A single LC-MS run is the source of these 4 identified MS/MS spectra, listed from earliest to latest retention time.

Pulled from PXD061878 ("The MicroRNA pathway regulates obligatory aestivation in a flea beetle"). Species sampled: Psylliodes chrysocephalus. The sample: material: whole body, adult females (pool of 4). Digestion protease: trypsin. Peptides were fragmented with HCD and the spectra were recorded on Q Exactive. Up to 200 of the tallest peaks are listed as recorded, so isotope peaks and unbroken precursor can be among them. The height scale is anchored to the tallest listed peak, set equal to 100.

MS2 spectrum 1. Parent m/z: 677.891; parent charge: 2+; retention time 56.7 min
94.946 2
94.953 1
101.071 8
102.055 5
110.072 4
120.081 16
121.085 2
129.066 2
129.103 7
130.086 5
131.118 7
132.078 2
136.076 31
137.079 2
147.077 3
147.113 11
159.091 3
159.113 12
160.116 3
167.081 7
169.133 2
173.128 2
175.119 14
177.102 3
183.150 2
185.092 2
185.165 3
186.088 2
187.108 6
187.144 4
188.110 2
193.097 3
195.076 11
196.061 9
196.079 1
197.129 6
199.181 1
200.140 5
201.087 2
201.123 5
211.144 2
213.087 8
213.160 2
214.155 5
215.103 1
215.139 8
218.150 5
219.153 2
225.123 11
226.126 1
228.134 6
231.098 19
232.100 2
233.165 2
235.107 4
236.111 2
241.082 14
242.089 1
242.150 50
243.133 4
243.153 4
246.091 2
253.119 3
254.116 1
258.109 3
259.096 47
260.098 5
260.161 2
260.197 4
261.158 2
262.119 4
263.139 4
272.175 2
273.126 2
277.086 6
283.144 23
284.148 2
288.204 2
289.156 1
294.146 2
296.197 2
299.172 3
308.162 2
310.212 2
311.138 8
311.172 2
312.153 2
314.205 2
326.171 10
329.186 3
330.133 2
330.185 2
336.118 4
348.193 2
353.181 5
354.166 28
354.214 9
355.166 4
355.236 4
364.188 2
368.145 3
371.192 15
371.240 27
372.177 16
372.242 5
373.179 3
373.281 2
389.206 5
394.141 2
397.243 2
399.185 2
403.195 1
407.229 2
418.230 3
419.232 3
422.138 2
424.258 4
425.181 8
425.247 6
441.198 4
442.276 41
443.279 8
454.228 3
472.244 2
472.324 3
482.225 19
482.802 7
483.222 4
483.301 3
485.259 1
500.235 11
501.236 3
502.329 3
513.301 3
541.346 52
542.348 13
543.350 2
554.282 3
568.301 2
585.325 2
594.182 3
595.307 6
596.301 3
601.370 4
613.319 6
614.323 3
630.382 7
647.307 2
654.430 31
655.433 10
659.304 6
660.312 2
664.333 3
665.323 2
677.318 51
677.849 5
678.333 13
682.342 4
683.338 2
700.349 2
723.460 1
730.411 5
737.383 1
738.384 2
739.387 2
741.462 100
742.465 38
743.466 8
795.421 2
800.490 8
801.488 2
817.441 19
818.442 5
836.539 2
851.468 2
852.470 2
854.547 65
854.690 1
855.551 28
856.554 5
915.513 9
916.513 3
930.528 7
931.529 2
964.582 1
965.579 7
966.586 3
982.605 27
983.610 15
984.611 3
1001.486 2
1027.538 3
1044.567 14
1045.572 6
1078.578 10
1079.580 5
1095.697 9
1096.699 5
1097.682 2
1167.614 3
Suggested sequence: EELQLSIVAPVR with an M+1 precursor (confidence 99%)
Intensity explained: 60%; Bonds covered: 9 of 11; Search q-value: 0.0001; Species: Psylliodes chrysocephalus; Order taken from the database: P10-V11
Fragment ions:
101.071 Q immonium
102.055 a1
169.133 PV-28 internal
173.128 LS-28 internal
175.119 y1
185.165 IV-28 internal
197.129 PV internal
201.123 LS internal
213.160 IV internal
214.155 LQ-28 internal
215.139 EL-28 internal
225.123 EL-18 internal
226.126 EL-18 internal 13C
231.098 a2
232.100 a2 13C
241.082 b2-18
242.150 LQ internal
243.133 EL internal
243.153 LQ internal 13C
259.096 b2
260.098 b2 13C
296.197 LSI-18 internal
314.205 LSI internal
353.181 ELQ-18 internal
354.166 b3-18
354.214 y3-17
355.166 b3-18 13C
355.236 LQL internal
371.192 ELQ internal
371.240 y3
372.177 b3
372.242 y3 13C
373.179 b3 13C
425.247 y4-17
442.276 y4
443.279 y4 13C
472.244 a4
482.225 b4-18
482.802 y9-18^2+
483.301 y9-18^2+ 13C
500.235 b4
501.236 b4 13C
541.346 y5
542.348 y5 13C
543.350 y5 13C2
585.325 a5
595.307 b5-18
613.319 b5
614.323 b5 13C
654.430 y6
655.433 y6 13C
682.342 b6-18
700.349 b6
741.462 y7
742.465 y7 13C
743.466 y7 13C2
795.421 b7-18
836.539 y8-18
854.547 y8
855.551 y8 13C
856.554 y8 13C2
965.579 y9-17
966.586 y9-17 13C
982.605 y9
983.610 y9 13C
984.611 y9 13C2
1095.697 y10
1096.699 y10 13C

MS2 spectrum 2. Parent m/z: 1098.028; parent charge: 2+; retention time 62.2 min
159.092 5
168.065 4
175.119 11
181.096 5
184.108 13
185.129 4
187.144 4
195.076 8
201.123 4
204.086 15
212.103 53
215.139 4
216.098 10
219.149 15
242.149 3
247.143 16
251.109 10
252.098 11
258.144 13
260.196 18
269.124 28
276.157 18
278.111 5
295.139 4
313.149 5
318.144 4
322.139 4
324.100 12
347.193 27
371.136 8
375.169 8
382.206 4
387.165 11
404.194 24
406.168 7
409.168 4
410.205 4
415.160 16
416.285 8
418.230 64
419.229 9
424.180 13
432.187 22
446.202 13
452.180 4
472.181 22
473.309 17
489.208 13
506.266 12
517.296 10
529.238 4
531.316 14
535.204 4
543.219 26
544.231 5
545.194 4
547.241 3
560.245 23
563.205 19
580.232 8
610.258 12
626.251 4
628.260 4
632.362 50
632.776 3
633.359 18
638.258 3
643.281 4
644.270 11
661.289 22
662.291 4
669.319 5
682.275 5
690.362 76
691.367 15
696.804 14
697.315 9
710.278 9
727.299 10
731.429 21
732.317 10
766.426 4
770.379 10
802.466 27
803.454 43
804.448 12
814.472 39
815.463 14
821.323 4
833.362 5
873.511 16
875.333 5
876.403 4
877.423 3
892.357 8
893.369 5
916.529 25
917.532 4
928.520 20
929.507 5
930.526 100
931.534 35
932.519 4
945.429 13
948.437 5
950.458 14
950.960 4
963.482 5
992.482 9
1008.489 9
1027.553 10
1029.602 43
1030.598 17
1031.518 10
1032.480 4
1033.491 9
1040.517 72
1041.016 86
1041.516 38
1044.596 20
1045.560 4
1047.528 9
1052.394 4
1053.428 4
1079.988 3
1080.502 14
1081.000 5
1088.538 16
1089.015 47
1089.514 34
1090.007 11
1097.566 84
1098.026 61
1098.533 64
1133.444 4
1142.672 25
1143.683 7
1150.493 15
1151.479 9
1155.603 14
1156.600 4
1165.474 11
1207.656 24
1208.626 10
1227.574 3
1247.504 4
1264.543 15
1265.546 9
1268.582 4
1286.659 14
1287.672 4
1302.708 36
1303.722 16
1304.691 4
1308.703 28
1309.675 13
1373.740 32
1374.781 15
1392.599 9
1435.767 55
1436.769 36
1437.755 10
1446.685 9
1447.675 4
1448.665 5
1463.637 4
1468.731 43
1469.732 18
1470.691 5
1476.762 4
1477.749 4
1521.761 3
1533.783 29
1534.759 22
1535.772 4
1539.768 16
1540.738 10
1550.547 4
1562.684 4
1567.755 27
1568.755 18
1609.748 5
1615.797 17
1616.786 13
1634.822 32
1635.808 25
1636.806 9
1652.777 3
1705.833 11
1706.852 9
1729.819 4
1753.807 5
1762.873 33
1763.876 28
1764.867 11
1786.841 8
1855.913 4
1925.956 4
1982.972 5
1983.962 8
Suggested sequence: NPGYGATC[Carbamidomethyl]AC[Carbamidomethyl]LVGAAVTIAAEK with an M+1 precursor (confidence 90%)
Intensity explained: 48%; Bonds covered: 20 of 21; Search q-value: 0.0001; Species: Psylliodes chrysocephalus; Order taken from the database: E21-K22
Fragment ions:
184.108 a2
185.129 IA internal
187.144 TI-28 internal
195.076 b2-17
201.123 VT internal
212.103 b2
215.139 TI internal
242.149 AAV internal
251.109 b3-18
252.098 b3-17
258.144 y2-18
269.124 b3
276.157 y2
278.111 GYG internal
318.144 PGY internal
347.193 y3
404.194 a4
415.160 b4-17
418.230 y4
419.229 y4 13C
432.187 b4
446.202 PGYGA internal
472.181 b5-17
489.208 b5
531.316 y5
543.219 b6-17
560.245 b6
632.362 y6
643.281 b7-18
644.270 b7-17
661.289 b7
662.291 b7 13C
731.429 y7
802.466 y8
821.323 b8
873.511 y9
875.333 b9-17
892.357 b9
930.526 y10
931.534 y10 13C
963.482 y19^2+
1029.602 y11
1030.598 y11 13C
1031.518 y21-18^2+
1040.517 y21^2+
1041.016 y21^2+ 13C
1041.516 y21^2+ 13C2
1052.394 b10
1088.538 p-18^2+
1089.015 p-17^2+
1089.514 p-17^2+ 13C
1090.007 p-17^2+ 13C2
1142.672 y12
1143.683 y12 13C
1165.474 b11
1247.504 b12-17
1264.543 b12
1265.546 b12 13C
1302.708 y13
1303.722 y13 13C
1373.740 y14
1392.599 b14
1463.637 b15
1533.783 y15
1562.684 b16
1634.822 y16
1705.833 y17
1762.873 y18
1763.876 y18 13C
1764.867 y18 13C2
1925.956 y19
1982.972 y20
1983.962 y20 13C

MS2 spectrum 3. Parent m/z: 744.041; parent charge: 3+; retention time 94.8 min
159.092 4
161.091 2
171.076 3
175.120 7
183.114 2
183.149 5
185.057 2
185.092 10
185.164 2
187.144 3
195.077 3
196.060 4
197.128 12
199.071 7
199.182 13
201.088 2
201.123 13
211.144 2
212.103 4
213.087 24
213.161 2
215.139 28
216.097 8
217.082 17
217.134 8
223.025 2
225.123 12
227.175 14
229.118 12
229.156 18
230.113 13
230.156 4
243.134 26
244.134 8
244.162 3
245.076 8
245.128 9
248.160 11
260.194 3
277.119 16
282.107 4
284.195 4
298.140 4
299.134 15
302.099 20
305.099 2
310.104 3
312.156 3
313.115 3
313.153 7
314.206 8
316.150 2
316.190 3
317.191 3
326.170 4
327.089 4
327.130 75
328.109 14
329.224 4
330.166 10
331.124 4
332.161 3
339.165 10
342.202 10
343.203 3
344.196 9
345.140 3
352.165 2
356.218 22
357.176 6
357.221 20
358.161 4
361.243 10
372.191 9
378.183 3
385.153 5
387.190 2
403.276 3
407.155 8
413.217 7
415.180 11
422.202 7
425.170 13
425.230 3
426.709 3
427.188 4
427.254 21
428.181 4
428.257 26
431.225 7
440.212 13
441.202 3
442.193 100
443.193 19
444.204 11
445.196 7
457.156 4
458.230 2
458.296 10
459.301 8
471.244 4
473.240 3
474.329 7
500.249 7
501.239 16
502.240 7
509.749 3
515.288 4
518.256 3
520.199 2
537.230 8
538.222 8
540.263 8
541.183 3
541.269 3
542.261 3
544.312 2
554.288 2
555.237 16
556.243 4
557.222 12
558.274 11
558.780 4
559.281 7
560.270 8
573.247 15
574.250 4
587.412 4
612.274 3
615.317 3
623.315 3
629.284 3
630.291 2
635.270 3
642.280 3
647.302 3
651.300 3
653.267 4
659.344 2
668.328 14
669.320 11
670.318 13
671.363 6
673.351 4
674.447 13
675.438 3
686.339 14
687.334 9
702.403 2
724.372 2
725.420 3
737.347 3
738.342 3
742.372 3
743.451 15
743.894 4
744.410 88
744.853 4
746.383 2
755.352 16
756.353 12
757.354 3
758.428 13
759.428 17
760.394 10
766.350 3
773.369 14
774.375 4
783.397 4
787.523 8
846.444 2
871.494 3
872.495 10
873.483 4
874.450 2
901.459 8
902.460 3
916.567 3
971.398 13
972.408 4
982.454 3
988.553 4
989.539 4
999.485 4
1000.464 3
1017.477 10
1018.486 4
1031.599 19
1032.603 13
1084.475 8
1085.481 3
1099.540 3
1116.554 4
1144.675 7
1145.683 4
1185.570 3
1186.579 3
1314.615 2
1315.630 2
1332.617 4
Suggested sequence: EINTDISPFVSEILDIPDNP with an M+2 precursor (confidence 99%)
Intensity explained: 40%; Bonds covered: 13 of 19; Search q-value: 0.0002; Species: Psylliodes chrysocephalus; Order taken from the database: E1-I2, P8-F9, S11-E12, L14-I16, N19-P20
Fragment ions:
212.103 y2-18
213.087 y2-17
215.139 a2
225.123 b2-18
230.113 y2
243.134 b2
298.140 DIS-18 internal
312.156 TDI-18 internal
313.115 NTD-18 internal
316.150 DIS internal
326.170 DIP internal
327.130 y3-18
328.109 y3-17
330.166 TDI internal
331.124 NTD internal
332.161 SPF internal
339.165 b3-18
342.202 ILD internal
343.203 ILD internal 13C
344.196 PFV internal
345.140 y3
356.218 EIL internal
357.176 b3
425.170 y4-17
431.225 SPFV internal
440.212 b4-18
441.202 b4-17
442.193 y4
443.193 y4 13C
458.230 b4
471.244 EILD internal
555.237 b5-18
556.243 b5-18 13C
560.270 PFVSE internal
573.247 b5
574.250 b5 13C
653.267 y6-17
668.328 b6-18
669.320 b6-17
670.318 b6-17 13C
673.351 PFVSEI internal
686.339 b6
755.352 b7-18
756.353 b7-18 13C
757.354 b7-18 13C2
766.350 y7-17
773.369 b7
774.375 b7 13C
783.397 y7
999.485 b9-18
1000.464 b9-17
1017.477 b9
1018.486 b9 13C
1099.540 b10-17
1116.554 b10
1185.570 b11-18
1186.579 b11-17
1314.615 b12-18
1332.617 b12

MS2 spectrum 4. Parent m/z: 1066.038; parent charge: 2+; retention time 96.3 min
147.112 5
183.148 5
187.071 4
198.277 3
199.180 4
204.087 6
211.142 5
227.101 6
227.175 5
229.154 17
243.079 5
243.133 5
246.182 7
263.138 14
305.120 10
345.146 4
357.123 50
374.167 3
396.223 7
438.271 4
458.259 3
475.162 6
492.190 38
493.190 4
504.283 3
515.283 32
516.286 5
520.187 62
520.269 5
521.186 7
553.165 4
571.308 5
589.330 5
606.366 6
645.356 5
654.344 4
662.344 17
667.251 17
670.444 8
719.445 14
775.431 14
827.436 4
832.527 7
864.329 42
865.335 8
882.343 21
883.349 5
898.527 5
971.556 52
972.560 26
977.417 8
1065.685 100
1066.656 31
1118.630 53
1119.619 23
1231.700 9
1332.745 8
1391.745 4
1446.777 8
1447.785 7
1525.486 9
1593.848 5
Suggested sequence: C[Carbamidomethyl]VNYFNTLFPVLFGPDVK with an M+1 precursor (confidence 95%)
Intensity explained: 50%; Bonds covered: 12 of 17; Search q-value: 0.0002; Species: Psylliodes chrysocephalus; Order taken from the database: C1-Y4, P10-V11, P15-D16
Fragment ions:
147.112 y1
229.154 y2-17
246.182 y2
357.123 b3-17
458.259 y4
515.283 y5
516.286 y5 13C
520.187 b4-17
521.186 b4-17 13C
662.344 y6
667.251 b5-17
775.431 y7
882.343 b7-17
883.349 b7-17 13C
971.556 y9
972.560 y9 13C
1118.630 y10
1231.700 y11
1332.745 y12
1446.777 y13
1447.785 y13 13C
1593.848 y14